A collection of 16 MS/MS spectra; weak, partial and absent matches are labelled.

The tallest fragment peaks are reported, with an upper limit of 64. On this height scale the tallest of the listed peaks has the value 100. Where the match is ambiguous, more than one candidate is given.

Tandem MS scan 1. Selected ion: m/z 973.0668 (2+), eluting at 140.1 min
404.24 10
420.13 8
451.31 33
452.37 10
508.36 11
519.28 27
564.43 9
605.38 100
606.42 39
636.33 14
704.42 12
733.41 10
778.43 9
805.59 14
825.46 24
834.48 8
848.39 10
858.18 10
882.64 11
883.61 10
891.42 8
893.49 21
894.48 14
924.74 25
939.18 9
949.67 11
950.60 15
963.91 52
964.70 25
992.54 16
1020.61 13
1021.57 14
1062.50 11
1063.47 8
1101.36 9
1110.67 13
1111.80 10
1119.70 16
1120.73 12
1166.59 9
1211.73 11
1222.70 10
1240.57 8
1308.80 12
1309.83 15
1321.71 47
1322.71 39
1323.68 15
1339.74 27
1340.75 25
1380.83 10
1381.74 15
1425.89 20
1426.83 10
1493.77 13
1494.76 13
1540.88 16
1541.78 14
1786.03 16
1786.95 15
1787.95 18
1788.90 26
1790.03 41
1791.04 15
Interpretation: (tmtpro)-VDTLTGEVNFLK(tmtpro) with an M+1 precursor
Assignment confidence: 0.99
Modified residues: a TMTpro tag on the N-terminus and a TMTpro tag on K12
Calculated monoisotopic mass: 1943.1225 Da
Protein: Keratin, type II cytoskeletal 1b (KRT77, Q7Z794)
Protein's organism: Homo sapiens
Matched peaks: 404.24 (b1) | 451.31 (y1) | 452.37 (y1 isotope) | 519.28 (b2) | 564.43 (y2) | 733.41 (b4) | 825.46 (y4) | 834.48 (b5) | 891.42 (b6) | 924.74 (y5) | 963.91 (precursor-H2O++) | 992.54 (a7) | 1020.61 (b7) | 1110.67 (y7) | 1111.80 (y7 isotope) | 1119.70 (b8) | 1120.73 (b8 isotope) | 1211.73 (y8) | 1380.83 (b10) | 1425.89 (y10) | 1426.83 (y10 isotope) | 1493.77 (b11) | 1494.76 (b11 isotope) | 1540.88 (y11) | 1541.78 (y11 isotope)

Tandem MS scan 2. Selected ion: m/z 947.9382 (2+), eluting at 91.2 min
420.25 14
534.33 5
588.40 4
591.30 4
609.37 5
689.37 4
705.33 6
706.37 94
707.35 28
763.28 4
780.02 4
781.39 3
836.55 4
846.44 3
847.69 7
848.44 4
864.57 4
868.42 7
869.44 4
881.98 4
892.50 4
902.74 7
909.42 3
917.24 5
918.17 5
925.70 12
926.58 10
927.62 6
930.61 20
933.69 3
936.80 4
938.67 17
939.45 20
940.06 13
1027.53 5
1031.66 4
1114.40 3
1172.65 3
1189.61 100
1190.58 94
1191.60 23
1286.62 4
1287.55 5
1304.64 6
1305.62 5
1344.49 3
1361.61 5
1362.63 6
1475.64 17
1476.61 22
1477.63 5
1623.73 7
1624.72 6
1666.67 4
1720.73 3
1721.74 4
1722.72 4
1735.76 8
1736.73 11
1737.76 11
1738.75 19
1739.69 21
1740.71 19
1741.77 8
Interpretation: (tmtpro)-DNGN(deam)GTYSC(cam)SYVPR
Assignment confidence: 0.99
Modified residues: a TMTpro tag on the N-terminus, deamidation on N4 and carbamidomethylation on C9
Calculated monoisotopic mass: 1893.8488 Da
Protein: Filamin-A (FLNA, P21333)
Protein's organism: Homo sapiens
Matched peaks: 420.25 (b1) | 591.30 (b3) | 689.37 (b4-NH3) | 706.37 (b4) | 707.35 (b4 isotope) | 781.39 (y6) | 836.55 (a6) | 846.44 (b6-H2O) | 864.57 (b6) | 868.42 (y7) | 869.44 (y7 isotope) | 938.67 (precursor-H2O++) | 1027.53 (b7) | 1189.61 (y10) | 1190.58 (y10 isotope) | 1286.62 (y11-H2O) | 1287.55 (y11-NH3) | 1304.64 (y11) | 1305.62 (y11 isotope) | 1475.64 (y13) | 1623.73 (b12) | 1624.72 (b12 isotope) | 1720.73 (b13) | 1721.74 (b13 isotope)

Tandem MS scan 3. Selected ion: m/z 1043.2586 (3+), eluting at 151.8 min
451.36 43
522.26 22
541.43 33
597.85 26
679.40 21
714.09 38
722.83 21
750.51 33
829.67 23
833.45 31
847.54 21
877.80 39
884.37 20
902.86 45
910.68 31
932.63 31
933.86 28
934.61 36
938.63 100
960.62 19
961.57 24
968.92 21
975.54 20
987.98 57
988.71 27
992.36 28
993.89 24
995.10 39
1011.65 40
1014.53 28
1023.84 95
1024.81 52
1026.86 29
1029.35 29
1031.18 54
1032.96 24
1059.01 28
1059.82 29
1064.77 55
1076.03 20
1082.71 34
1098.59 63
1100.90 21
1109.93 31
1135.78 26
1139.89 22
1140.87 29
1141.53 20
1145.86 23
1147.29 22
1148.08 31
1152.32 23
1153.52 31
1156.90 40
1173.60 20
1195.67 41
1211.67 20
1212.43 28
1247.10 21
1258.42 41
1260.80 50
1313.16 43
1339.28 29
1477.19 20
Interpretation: (tmtpro)-SILTQPHLYSPVLISQLVQMASQLR with an M+1 precursor
Assignment confidence: 0.90
Modified residues: a TMTpro tag on the N-terminus
Calculated monoisotopic mass: 3125.7596 Da
Protein: Protein transport protein Sec16A (SEC16A, O15027)
Protein's organism: Homo sapiens
Matched peaks: 541.43 (b7++) | 597.85 (b8++) | 679.40 (b9++) | 833.45 (y7) | 847.54 (b5) | 877.80 (b13++) | 932.63 (y8) | 1023.84 (y18++) | 1098.59 (b17++) | 1140.87 (y20++) | 1148.08 (b18++) | 1173.60 (y10) | 1211.67 (b19++) | 1260.80 (y11) | 1313.16 (b21++) | 1477.19 (b24++)

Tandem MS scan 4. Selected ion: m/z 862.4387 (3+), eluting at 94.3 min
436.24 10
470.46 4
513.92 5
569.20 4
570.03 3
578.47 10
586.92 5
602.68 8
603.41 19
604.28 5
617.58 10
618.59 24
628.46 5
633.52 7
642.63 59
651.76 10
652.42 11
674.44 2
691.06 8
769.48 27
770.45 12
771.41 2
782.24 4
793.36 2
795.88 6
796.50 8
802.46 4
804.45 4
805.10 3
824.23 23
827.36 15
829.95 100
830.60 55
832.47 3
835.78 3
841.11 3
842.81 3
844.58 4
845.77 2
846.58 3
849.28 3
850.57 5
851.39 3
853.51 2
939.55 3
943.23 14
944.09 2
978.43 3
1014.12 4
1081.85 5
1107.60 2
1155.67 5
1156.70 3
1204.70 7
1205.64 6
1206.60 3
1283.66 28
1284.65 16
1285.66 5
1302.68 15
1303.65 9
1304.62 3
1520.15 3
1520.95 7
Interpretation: (tmtpro)-LQQQHSEQPPLQPS(ph)PVMTR
Assignment confidence: 0.95
Modified residues: a TMTpro tag on the N-terminus and phosphorylation on S14
Calculated monoisotopic mass: 2584.2794 Da
Protein: Torsin-1A-interacting protein 1 (TOR1AIP1, Q5JTV8)
Protein's organism: Homo sapiens
Matched peaks: 470.46 (b5++) | 513.92 (b6++) | 578.47 (b7++) | 603.41 (y5 or y10++) | 642.63 (b8++) | 651.76 (y11++) | 674.44 (b3) | 769.48 (y7-H3PO4) | 802.46 (b4) | 824.23 (y14++) | 829.95 (precursor-H3PO4+++) | 939.55 (b5) | 943.23 (b14-H3PO4++) | 978.43 (y8-NH3) | 1107.60 (y10-H3PO4) | 1204.70 (y11-H3PO4) | 1283.66 (b8) | 1284.65 (b8 isotope) | 1302.68 (y11) | 1303.65 (y11 isotope)

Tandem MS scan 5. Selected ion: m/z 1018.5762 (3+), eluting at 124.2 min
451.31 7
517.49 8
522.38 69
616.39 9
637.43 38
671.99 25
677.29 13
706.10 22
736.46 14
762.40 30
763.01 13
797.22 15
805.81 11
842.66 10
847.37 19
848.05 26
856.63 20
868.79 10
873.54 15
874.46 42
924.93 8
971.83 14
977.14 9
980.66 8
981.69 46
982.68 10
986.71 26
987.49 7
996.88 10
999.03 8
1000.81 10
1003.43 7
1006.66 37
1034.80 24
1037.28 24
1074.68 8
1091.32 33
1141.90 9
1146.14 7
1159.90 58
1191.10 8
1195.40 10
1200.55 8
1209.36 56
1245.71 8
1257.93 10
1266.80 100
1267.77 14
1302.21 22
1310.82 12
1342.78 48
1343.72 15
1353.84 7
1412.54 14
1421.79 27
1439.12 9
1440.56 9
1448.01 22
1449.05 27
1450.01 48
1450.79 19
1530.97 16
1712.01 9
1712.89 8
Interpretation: (tmtpro)-MK(tmtpro)LPQFGISTPGSDLHVN(deam)AK(tmtpro)
Assignment confidence: 0.99
Modified residues: a TMTpro tag on the N-terminus, a TMTpro tag on K2, deamidation on N18 and a TMTpro tag on K20
Calculated monoisotopic mass: 3052.7201 Da
Protein: Neuroblast differentiation-associated protein AHNAK (AHNAK, Q09666)
Protein's organism: Homo sapiens
Matched peaks: 451.31 (y1) | 522.38 (y2) | 637.43 (y3) | 671.99 (y10++) | 706.10 (b7++) | 736.46 (y4) | 856.63 (b10++) | 868.79 (b19+++ or b2) | 873.54 (y5) | 977.14 (b13++) | 981.69 (b3) | 982.68 (b3 isotope) | 986.71 (y6) | 1034.80 (b14++) | 1037.28 (y17++) | 1091.32 (b15++) | 1159.90 (b16++) | 1209.36 (b17++) | 1245.71 (y9) | 1257.93 (b18-H2O++) | 1266.80 (b18++) | 1302.21 (b19++) | 1342.78 (y10) | 1343.72 (y10 isotope) | 1353.84 (b6) | 1530.97 (y12) | 1712.01 (b10) | 1712.89 (b10 isotope)

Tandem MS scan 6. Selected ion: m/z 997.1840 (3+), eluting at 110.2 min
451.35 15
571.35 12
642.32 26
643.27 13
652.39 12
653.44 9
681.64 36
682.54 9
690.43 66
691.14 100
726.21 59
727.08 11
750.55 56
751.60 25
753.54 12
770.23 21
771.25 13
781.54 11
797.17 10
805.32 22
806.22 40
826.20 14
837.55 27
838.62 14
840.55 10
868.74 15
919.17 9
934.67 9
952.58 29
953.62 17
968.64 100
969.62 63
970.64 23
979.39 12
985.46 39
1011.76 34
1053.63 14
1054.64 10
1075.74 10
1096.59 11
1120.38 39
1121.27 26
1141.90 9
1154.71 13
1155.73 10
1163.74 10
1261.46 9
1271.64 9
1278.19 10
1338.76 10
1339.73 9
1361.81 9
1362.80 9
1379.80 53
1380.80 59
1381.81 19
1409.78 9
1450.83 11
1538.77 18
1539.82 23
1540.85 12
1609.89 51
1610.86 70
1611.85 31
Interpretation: (tmtpro)-SLFTSQPSGEAEAPQTTDSPTTK(tmtpro) with an M+1 precursor
Assignment confidence: 0.85
Next best: (tmtpro)-SLFTSQ(deam)PSGEAEAPQTTDSPTTK(tmtpro) (0.10); (tmtpro)-SLFTSQPSGEAEAPQ(deam)TTDSPTTK(tmtpro) (0.05)
Either deamidation, or the instrument picked a heavier isotope.
Modified residues: a TMTpro tag on the N-terminus and a TMTpro tag on K23
Calculated monoisotopic mass: 2987.5221 Da
Protein: Inactive tyrosine-protein kinase PEAK1 (PEAK1, Q9H792)
Protein's organism: Homo sapiens
Matched peaks (top candidate): 451.35 (y1) | 652.39 (b3) | 653.44 (y3) | 690.43 (y10++) | 726.21 (y11++) | 750.55 (y4) | 751.60 (y4 isotope) | 753.54 (b4) | 770.23 (b12++) | 781.54 (y12-H2O++) | 805.32 (b13++) | 826.20 (y13++) | 837.55 (y5) | 838.62 (y5 isotope) | 840.55 (b5) | 919.17 (y15++) | 934.67 (y6-H2O) | 952.58 (y6) | 953.62 (y6 isotope) | 968.64 (b6 or b16++) | 1053.63 (y7) | 1054.64 (y7 isotope) | 1120.38 (b19++) | 1154.71 (y8) | 1155.73 (y8 isotope) | 1338.76 (b10) | 1339.73 (b10 isotope) | 1361.81 (y10-H2O) | 1379.80 (y10) | 1409.78 (b11) | 1450.83 (y11) | 1538.77 (b12) | 1609.89 (b13)

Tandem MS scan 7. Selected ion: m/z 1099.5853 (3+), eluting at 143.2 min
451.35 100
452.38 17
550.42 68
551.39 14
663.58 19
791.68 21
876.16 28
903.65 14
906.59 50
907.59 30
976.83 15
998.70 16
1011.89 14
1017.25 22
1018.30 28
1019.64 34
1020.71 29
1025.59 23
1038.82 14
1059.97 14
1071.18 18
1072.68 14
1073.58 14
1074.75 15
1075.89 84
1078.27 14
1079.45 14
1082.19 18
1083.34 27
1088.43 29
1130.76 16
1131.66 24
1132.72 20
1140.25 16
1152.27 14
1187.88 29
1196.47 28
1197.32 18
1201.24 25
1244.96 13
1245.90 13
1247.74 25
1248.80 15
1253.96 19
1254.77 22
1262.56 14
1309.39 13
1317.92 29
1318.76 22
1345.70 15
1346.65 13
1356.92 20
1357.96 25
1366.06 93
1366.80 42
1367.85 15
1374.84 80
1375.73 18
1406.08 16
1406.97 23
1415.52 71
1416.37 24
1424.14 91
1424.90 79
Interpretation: QEDK(tmtpro)DDLDVTELTNEDLLDQLVK(tmtpro)
Assignment confidence: 0.99
Modified residues: a TMTpro tag on K4 and a TMTpro tag on K23
Calculated monoisotopic mass: 3295.7168 Da
Protein: Lamina-associated polypeptide 2, isoform alpha (TMPO, P42166)
Protein's organism: Homo sapiens
Matched peaks: 451.35 (y1) | 452.38 (y1 isotope) | 550.42 (y2) | 551.39 (y2 isotope) | 663.58 (y3) | 791.68 (y4) | 906.59 (y5) | 907.59 (y5 isotope) | 1019.64 (y6) | 1025.59 (b15++) | 1083.34 (b16++) | 1130.76 (b17-H2O++) | 1131.66 (y17++ or b7-NH3) | 1132.72 (y7) | 1247.74 (y8) | 1248.80 (y8 isotope) | 1253.96 (b19++) | 1317.92 (b20++) | 1345.70 (b9-NH3) | 1346.65 (b9-NH3 isotope) | 1424.14 (b22++)

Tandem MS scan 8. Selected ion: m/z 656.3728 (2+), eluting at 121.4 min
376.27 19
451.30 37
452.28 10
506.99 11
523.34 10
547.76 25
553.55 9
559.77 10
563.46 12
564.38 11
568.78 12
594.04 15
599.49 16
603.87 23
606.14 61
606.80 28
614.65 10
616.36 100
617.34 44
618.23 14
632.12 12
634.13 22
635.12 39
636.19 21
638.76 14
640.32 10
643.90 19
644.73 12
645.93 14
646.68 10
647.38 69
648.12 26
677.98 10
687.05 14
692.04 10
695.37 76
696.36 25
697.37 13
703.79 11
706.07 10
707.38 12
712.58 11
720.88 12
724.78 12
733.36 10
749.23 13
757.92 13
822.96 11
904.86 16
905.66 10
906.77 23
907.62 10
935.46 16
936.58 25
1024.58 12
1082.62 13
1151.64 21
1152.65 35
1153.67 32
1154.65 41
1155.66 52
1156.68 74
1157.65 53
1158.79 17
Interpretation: unassigned

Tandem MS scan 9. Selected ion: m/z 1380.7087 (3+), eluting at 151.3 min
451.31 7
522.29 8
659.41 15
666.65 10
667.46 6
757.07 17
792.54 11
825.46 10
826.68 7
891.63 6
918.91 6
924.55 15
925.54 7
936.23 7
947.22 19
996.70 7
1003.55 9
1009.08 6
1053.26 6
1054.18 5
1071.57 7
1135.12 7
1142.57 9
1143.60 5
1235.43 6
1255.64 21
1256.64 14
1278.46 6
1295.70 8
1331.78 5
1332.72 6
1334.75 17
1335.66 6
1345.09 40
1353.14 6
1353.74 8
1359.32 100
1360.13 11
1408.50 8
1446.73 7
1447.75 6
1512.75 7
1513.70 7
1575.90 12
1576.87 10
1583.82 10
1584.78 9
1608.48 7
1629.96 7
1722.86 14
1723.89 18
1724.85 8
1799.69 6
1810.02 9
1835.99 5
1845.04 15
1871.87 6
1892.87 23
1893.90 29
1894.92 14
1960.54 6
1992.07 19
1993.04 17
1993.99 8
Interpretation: (tmtpro)-FQSSAVM(ox)ALQEASEAYLVGLFEDTN(deam)LC(cam)AIHAK(tmtpro) with an M+1 precursor
Assignment confidence: 0.75
Next best: (tmtpro)-FQSSAVM(ox)ALQEASEAYLVGLFEDTNLC(cam)AIHAK(tmtpro) with an M+2 precursor (0.05); (tmtpro)-FQSSAVM(ox)ALQ(deam)EASEAYLVGLFEDTNLC(cam)AIHAK(tmtpro) with an M+1 precursor (0.05)
Either deamidation, or the instrument picked a heavier isotope.
Protein: Histone H3.2 (H3C15, Q71DI3)
Protein's organism: Homo sapiens
Matched peaks (top candidate): 451.31 (y1) | 522.29 (y2) | 659.41 (y3) | 757.07 (b11++ or y17+++) | 792.54 (b12++) | 825.46 (b5) | 918.91 (y13++) | 924.55 (b6) | 925.54 (b6 isotope) | 1003.55 (y6) | 1071.57 (b7) | 1135.12 (y17++) | 1142.57 (b8) | 1143.60 (b8 isotope) | 1235.43 (y19++) | 1255.64 (b9) | 1256.64 (b9 isotope) | 1332.72 (y9) | 1512.75 (b11) | 1513.70 (b11 isotope) | 1583.82 (b12) | 1584.78 (b12 isotope) | 1608.48 (y26++) | 1723.89 (y12) | 1724.85 (y12 isotope) | 1845.04 (b31++) | 1993.04 (y15) | 1993.99 (y15 isotope)

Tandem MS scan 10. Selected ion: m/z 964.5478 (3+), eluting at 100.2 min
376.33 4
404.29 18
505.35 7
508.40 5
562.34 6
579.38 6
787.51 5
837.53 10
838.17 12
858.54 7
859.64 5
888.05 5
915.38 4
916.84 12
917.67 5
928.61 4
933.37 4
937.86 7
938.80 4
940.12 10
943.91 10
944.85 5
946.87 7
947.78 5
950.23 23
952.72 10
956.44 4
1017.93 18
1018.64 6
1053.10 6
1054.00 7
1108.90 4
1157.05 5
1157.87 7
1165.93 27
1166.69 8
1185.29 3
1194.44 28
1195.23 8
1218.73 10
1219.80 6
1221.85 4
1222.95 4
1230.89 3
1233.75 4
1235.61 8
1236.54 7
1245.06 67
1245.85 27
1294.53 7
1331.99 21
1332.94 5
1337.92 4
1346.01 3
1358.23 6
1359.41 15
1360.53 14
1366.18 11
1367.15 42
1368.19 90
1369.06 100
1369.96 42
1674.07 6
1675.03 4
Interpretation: (tmtpro)-VTGPQATTGTPLVTMR(me)PASQAGK(tmtpro)
Assignment confidence: 0.35
Matched peaks: 376.33 (a1) | 404.29 (b1) | 505.35 (b2) | 508.40 (y2) | 579.38 (y3) | 787.51 (b5) | 837.53 (y13++) | 858.54 (b6) | 859.64 (b6 isotope) | 888.05 (y14++) | 916.84 (y15++) | 1017.93 (y17++) | 1053.10 (y18++) | 1165.93 (y20++) | 1185.29 (y21-H2O++) | 1194.44 (y21++) | 1218.73 (b10) | 1219.80 (b10 isotope) | 1235.61 (y22-H2O++) | 1245.06 (y22++) | 1674.07 (y13) | 1675.03 (y13 isotope)

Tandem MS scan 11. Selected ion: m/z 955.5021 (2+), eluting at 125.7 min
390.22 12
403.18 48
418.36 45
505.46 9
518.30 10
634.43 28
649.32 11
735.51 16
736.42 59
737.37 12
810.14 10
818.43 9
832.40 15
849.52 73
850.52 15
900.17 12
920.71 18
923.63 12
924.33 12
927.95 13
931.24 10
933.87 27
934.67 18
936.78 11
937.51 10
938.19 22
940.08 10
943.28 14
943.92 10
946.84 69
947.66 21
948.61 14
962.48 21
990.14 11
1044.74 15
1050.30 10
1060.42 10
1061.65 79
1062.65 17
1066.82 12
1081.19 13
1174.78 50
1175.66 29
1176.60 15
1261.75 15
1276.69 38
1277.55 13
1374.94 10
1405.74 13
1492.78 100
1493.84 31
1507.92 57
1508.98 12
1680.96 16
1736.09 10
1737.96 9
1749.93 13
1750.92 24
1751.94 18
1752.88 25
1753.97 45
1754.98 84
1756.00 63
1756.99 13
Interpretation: (tmtpro)-ISETNVILSMDNNR
Assignment confidence: 0.99
Modified residues: a TMTpro tag on the N-terminus
Calculated monoisotopic mass: 1908.9900 Da
Protein: Keratin, type II cytoskeletal 1 (KRT1, P04264)
Protein's organism: Homo sapiens
Matched peaks: 390.22 (a1) | 403.18 (y3) | 418.36 (b1) | 505.46 (b2) | 518.30 (y4) | 634.43 (b3) | 649.32 (y5) | 735.51 (b4) | 736.42 (y6) | 737.37 (y6 isotope) | 832.40 (b5-NH3 or y7-NH3) | 849.52 (b5 or y7) | 946.84 (precursor-H2O++) | 948.61 (b6) | 962.48 (y8) | 1044.74 (b7-NH3) | 1061.65 (y9) | 1062.65 (y9 isotope) | 1174.78 (b8) | 1175.66 (y10) | 1176.60 (y10 isotope) | 1261.75 (b9) | 1276.69 (y11) | 1277.55 (y11 isotope) | 1405.74 (y12) | 1492.78 (y13) | 1493.84 (y13 isotope) | 1507.92 (b11) | 1508.98 (b11 isotope) | 1736.09 (b13)

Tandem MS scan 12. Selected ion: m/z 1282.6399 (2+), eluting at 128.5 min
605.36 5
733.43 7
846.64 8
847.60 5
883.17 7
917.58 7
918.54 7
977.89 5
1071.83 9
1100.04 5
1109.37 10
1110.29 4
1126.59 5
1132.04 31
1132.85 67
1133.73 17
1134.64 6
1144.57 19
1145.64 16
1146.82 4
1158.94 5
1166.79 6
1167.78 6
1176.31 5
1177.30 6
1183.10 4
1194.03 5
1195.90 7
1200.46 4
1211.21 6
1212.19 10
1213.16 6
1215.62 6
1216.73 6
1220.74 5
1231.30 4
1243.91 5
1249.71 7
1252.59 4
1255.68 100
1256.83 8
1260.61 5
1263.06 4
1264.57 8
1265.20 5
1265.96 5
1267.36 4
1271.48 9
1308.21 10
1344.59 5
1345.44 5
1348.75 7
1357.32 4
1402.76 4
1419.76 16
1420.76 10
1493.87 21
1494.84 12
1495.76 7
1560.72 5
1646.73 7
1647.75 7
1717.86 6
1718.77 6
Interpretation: (tmtpro)-TAGAQLASGTDAAPEAWLEDER with an M+1 precursor
Assignment confidence: 0.90
Modified residues: a TMTpro tag on the N-terminus
Calculated monoisotopic mass: 2562.2523 Da
Protein: Uncharacterized protein C1orf226 (C1orf226, A1L170)
Protein's organism: Homo sapiens
Matched peaks: 605.36 (b4) | 733.43 (b5) | 846.64 (b6) | 847.60 (b6 isotope) | 917.58 (b7) | 918.54 (y7) | 1126.59 (y9-H2O) | 1144.57 (y9) | 1215.62 (y10) | 1249.71 (a11) | 1260.61 (b11-NH3) | 1348.75 (b12) | 1402.76 (b13-NH3) | 1419.76 (b13) | 1420.76 (b13 isotope) | 1646.73 (y15) | 1647.75 (y15 isotope) | 1717.86 (y16) | 1718.77 (y16 isotope)

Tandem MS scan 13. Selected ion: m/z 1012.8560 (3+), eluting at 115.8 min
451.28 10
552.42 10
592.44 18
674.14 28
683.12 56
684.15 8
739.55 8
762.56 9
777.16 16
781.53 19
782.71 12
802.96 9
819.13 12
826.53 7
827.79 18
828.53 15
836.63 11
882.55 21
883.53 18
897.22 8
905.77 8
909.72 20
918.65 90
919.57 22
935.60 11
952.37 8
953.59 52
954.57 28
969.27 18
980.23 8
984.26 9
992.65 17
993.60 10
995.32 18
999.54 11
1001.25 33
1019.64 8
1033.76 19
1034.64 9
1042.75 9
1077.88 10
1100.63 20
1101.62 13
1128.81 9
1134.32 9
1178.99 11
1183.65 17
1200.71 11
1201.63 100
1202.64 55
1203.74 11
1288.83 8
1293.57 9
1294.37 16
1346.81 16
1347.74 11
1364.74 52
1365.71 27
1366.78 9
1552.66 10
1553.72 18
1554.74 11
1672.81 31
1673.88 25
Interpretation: (tmtpro)-ESVTDYTTPSSSLPNTVATN(deam)NTK(tmtpro)
Assignment confidence: 0.55
Next best: (tmtpro)-ESVTDYTTPSSSLPNTVATNN(deam)TK(tmtpro) (0.45)
Positional isomers that this scan does not fully resolve.
Protein: Protein PRRC2C (PRRC2C, Q9Y520)
Protein's organism: Homo sapiens
Matched peaks (top candidate): 451.28 (y1) | 552.42 (y2) | 592.44 (a3) | 683.12 (y10++) | 739.55 (y11++) | 781.53 (y4) | 782.71 (y4 isotope) | 826.53 (y13++) | 882.55 (y5) | 909.72 (y15-H2O++) | 918.65 (y15++) | 935.60 (y6-H2O) | 953.59 (y6) | 954.57 (y6 isotope) | 969.27 (y16++) | 984.26 (b16-H2O++) | 999.54 (b6) | 1019.64 (y17++) | 1033.76 (b17-H2O++) | 1042.75 (b17++) | 1100.63 (b7) | 1101.62 (b7 isotope) | 1128.81 (b19++) | 1183.65 (b8-H2O) | 1201.63 (b8) | 1202.64 (b8 isotope) | 1346.81 (y10-H2O) | 1364.74 (y10) | 1365.71 (y10 isotope) | 1672.81 (b13) | 1673.88 (b13 isotope)

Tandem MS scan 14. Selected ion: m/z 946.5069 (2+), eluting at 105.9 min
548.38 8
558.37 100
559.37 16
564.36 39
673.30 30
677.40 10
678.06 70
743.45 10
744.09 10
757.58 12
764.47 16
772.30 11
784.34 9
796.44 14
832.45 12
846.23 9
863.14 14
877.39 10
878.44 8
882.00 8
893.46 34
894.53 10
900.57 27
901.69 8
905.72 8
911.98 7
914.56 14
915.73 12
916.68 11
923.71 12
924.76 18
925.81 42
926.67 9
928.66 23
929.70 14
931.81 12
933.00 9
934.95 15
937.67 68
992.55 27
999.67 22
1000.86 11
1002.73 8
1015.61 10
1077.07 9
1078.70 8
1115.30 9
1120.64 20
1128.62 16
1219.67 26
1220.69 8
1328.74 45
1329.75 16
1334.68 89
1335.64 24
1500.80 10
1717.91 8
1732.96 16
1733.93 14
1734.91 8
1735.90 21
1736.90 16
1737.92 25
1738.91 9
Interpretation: (tmtpro)-SGDTVEVQVN(deam)GNLVR
Assignment confidence: 0.99
Modified residues: a TMTpro tag on the N-terminus and deamidation on N10
Calculated monoisotopic mass: 1890.9972 Da
Protein: Proton-coupled zinc antiporter SLC30A1 (SLC30A1, Q9Y6M5)
Protein's organism: Homo sapiens
Matched peaks: 558.37 (y5) | 559.37 (y5 isotope) | 564.36 (b3) | 673.30 (y6) | 764.47 (b5) | 893.46 (b6) | 894.53 (b6 isotope) | 900.57 (y8) | 901.69 (y8 isotope) | 937.67 (precursor-H2O++) | 992.55 (b7) | 999.67 (y9) | 1000.86 (y9 isotope) | 1120.64 (b8) | 1128.62 (y10) | 1219.67 (b9) | 1220.69 (b9 isotope) | 1328.74 (y12) | 1329.75 (y12 isotope) | 1334.68 (b10) | 1335.64 (b10 isotope) | 1500.80 (y14) | 1717.91 (b14)

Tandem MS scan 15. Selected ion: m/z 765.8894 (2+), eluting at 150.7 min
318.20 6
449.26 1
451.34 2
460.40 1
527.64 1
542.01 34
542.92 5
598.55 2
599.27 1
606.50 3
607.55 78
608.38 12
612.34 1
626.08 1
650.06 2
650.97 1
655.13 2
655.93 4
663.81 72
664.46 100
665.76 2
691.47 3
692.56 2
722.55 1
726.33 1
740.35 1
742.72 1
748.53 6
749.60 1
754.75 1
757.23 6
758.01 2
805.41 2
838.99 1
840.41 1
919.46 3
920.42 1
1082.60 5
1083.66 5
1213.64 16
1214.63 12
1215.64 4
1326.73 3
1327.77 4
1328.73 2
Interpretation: (tmtpro)-C(cam)LLNNYMIW
Assignment confidence: 0.95
Modified residues: a TMTpro tag on the N-terminus and carbamidomethylation on C1
Calculated monoisotopic mass: 1529.7695 Da
Protein: Endothelin-converting enzyme 1 (ECE1, P42892)
Protein's organism: Homo sapiens
Matched peaks: 318.20 (y2) | 449.26 (y3) | 691.47 (b3) | 692.56 (b3 isotope) | 919.46 (b5) | 920.42 (b5 isotope) | 1082.60 (b6) | 1083.66 (b6 isotope) | 1213.64 (b7) | 1214.63 (b7 isotope) | 1326.73 (b8)

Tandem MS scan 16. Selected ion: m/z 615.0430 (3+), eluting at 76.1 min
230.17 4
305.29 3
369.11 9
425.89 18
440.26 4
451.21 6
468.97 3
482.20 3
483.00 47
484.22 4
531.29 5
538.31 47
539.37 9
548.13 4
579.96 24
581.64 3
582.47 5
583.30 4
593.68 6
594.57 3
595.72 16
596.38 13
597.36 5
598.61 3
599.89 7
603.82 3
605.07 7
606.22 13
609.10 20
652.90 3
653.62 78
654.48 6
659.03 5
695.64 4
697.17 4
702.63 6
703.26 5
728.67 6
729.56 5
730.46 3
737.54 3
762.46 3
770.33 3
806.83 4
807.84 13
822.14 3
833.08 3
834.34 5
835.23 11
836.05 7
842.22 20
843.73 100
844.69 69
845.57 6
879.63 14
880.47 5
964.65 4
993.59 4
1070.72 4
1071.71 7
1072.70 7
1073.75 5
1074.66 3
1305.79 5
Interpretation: (tmtpro)-K(tmtpro)INPEN(deam)SK(tmtpro)
Assignment confidence: 0.98
Modified residues: a TMTpro tag on the N-terminus, a TMTpro tag on K1, deamidation on N6 and a TMTpro tag on K8
Calculated monoisotopic mass: 1842.1032 Da
Protein: Nuclear migration protein nudC (NUDC, Q9Y266)
Protein's organism: Homo sapiens
Matched peaks: 369.11 (b1++) | 425.89 (b2++) | 440.26 (y5++) | 483.00 (b3++) | 538.31 (y2) | 539.37 (y2 isotope) | 595.72 (b5++) | 609.10 (precursor-H2O+++) | 653.62 (b6++ or y3) | 697.17 (b7++) | 737.54 (b1) | 879.63 (y5) | 880.47 (y5 isotope) | 964.65 (b3) | 993.59 (y6) | 1305.79 (b6)

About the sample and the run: The sample is from Homo sapiens. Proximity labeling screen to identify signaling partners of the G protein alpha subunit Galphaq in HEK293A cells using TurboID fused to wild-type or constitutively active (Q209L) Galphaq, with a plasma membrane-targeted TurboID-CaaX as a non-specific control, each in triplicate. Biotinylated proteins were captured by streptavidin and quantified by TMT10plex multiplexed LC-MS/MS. Experimental condition: strain: HEK293A; material: cells; extract: streptavidin pulldown of biotinylated proteins; multiplexed conditions: Galphaq(Q209L)-TurboID, Galphaq(wild type)-TurboID, TurboID-CaaX control. Digest: trypsin. Data were collected with CID fragmentation on Orbitrap Fusion. The fragment scans are low resolution (about ±0.5 m/z).